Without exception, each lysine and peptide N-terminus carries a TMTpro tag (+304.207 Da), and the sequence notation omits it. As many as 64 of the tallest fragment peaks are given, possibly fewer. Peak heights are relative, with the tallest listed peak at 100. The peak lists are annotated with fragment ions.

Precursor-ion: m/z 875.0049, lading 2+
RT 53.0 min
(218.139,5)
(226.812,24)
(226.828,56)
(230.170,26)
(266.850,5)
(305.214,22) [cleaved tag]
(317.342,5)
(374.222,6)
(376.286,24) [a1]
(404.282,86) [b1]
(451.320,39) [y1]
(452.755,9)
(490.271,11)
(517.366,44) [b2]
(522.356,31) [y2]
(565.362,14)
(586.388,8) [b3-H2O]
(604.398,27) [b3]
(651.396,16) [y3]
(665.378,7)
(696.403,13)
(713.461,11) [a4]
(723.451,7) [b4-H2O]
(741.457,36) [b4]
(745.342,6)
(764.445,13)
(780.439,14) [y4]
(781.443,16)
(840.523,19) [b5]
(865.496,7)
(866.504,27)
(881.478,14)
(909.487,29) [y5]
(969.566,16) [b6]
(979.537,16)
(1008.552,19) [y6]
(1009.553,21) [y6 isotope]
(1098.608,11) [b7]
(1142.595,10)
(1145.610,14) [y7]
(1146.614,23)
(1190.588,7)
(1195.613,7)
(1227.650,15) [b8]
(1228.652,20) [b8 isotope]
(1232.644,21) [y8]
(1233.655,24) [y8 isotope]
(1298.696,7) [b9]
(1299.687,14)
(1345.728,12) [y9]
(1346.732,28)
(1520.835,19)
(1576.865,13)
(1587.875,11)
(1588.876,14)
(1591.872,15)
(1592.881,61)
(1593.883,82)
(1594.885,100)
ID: VISHVEEEAK
Confidence: almost certain
Formula: C65[13C]14H131N15[15N]4O24 | Error: -0.7 ppm | Intensity explained: 46% | Bond coverage: 9 of 9 | Measured neutral mass: 1747.995 Da

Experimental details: Peptides were generated by digestion with trypsin. Spectra from Orbitrap Fusion Lumos.